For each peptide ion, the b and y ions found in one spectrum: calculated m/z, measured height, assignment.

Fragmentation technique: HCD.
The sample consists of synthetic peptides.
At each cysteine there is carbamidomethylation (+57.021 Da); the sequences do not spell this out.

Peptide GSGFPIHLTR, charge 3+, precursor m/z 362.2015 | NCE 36
#1 145.061,19 (b2+)
#2 175.119,34 (y1+)
#3 263.658,73 (y4++)
#4 276.167,25 (y2+)
#5 320.200,9 (y5++)
#6 368.727,9 (y6++)
#7 389.251,59 (y3+)
#8 526.310,100 (y4+)
#9 639.394,32 (y5+)
#10 736.446,32 (y6+)

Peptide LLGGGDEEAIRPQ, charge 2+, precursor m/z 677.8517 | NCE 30
#1 147.076,100 (y1+)
#2 227.175,24 (b2+)
#3 244.129,29 (y2+)
#4 284.197,7 (b3+)
#5 400.230,22 (y3+)
#6 513.314,9 (y4+)
#7 584.352,21 (y5+)
#8 604.817,4 (b12++)
#9 621.310,7 (y12++)
#10 642.309,3 (b7+)
#11 713.394,27 (y6+)
#12 842.437,21 (y7+)
#13 957.464,8 (y8+)
#14 1014.485,8 (y9+)
#15 1071.506,10 (y10+)
#16 1111.574,5 (b11+)
#17 1128.528,78 (y11+)

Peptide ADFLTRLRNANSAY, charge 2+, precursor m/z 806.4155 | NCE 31
#1 182.081,3 (y1+)
#2 187.071,1 (b2+)
#3 253.118,3 (y2+)
#4 334.140,6 (b3+)
#5 447.224,2 (b4+)
#6 487.283,2 (b8++)
#7 544.304,3 (b9++)
#8 636.844,2 (b11++)
#9 639.849,1 (y11++)
#10 680.360,4 (b12++)
#11 704.373,4 (b6+)
#12 713.383,100 (y12++)
#13 715.879,5 (b13++)
#14 770.897,1 (y13++)
#15 795.374,2 (y7+)
#16 817.457,1 (b7+)
#17 908.458,4 (y8+)

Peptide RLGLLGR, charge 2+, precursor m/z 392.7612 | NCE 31
#1 175.119,65 (y1+)
#2 232.140,8 (y2+)
#3 270.192,5 (b2+)
#4 314.711,1 (y6++)
#5 327.214,9 (b3+)
#6 345.224,10 (y3+)
#7 440.298,53 (b4+)
#8 458.309,7 (y4+)
#9 515.330,75 (y5+)
#10 553.382,44 (b5+)
#11 610.404,40 (b6+)
#12 628.414,100 (y6+)

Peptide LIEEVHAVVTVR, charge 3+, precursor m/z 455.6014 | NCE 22
#1 227.175,12 (b2+)
#2 391.238,4 (y7++)
#3 440.772,5 (y8++)
#4 474.303,2 (y4+)
#5 505.293,4 (y9++)
#6 569.814,100 (y10++)
#7 573.372,3 (y5+)
#8 626.356,27 (y11++)
#9 644.409,4 (y6+)
#10 781.468,2 (y7+)

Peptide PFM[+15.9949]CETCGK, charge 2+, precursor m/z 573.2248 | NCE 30
#1 147.113,11 (y1+)
#2 204.134,30 (y2+)
#3 245.128,65 (b2+)
#4 364.165,29 (y3+)
#5 377.647,1 (y6++)
#6 392.164,31 (b3+)
#7 451.164,17 (y7++)
#8 465.213,36 (y4+)
#9 524.698,38 (y8++)
#10 552.195,6 (b4+)
#11 594.255,20 (y5+)
#12 681.237,10 (b5+)
#13 754.286,85 (y6+)
#14 782.285,6 (b6+)
#15 901.321,100 (y7+)
#16 942.315,2 (b7+)
#17 1048.390,70 (y8+)

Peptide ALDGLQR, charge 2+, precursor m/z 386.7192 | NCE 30
#1 175.119,9 (y1+)
#2 185.128,14 (b2+)
#3 300.155,2 (b3+)
#4 303.178,5 (y2+)
#5 416.262,3 (y3+)
#6 473.283,53 (y4+)
#7 588.310,100 (y5+)
#8 701.394,5 (y6+)

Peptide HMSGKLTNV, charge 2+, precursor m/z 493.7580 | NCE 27
#1 118.086,3 (y1+)
#2 232.129,21 (y2+)
#3 269.107,85 (b2+)
#4 327.673,2 (b6++)
#5 333.177,10 (y3+)
#6 356.139,6 (b3+)
#7 378.197,12 (b7++)
#8 435.219,18 (b8++)
#9 446.261,4 (y4+)
#10 541.255,12 (b5+)
#11 574.356,3 (y5+)
#12 631.377,8 (y6+)
#13 654.339,13 (b6+)
#14 718.409,100 (y7+)
#15 755.387,17 (b7+)
#16 849.450,59 (y8+)
#17 869.430,3 (b8+)

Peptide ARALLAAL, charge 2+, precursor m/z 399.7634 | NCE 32
#1 132.102,66 (y1+)
#2 203.139,26 (y2+)
#3 228.146,3 (b2+)
#4 299.183,4 (b3+)
#5 412.267,16 (b4+)
#6 525.351,45 (b5+)
#7 596.388,100 (b6+)
#8 667.425,53 (b7+)

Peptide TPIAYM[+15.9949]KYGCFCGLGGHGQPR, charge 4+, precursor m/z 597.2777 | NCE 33
#1 175.119,22 (y1+)
#2 199.108,39 (b2+)
#3 272.172,27 (y2+)
#4 297.659,27 (y5++)
#5 312.192,22 (b3+)
#6 326.170,13 (y6++)
#7 354.680,23 (y7++)
#8 383.229,13 (b4+)
#9 411.215,11 (b7++)
#10 439.733,12 (y9++)
#11 457.252,58 (y4+)
#12 519.749,19 (y10++)
#13 546.292,7 (b5+)
#14 565.261,7 (y15+++)
#15 593.283,37 (y11++)
#16 594.311,22 (y5+)
#17 614.273,14 (y16+++)
#18 651.332,28 (y6+)
#19 668.627,33 (y17+++)
#20 673.298,19 (y12++)
#21 674.807,5 (b11++)
#22 692.306,50 (y18+++)
#23 701.809,46 (y13++)
#24 708.354,100 (y7+)
#25 730.001,11 (y19+++)
#26 783.333,52 (b13++)
#27 821.423,18 (b7+)
#28 847.388,42 (y15++)
#29 878.459,43 (y9+)
#30 920.906,10 (y16++)
#31 1038.490,28 (y10+)
#32 1185.558,7 (y11+)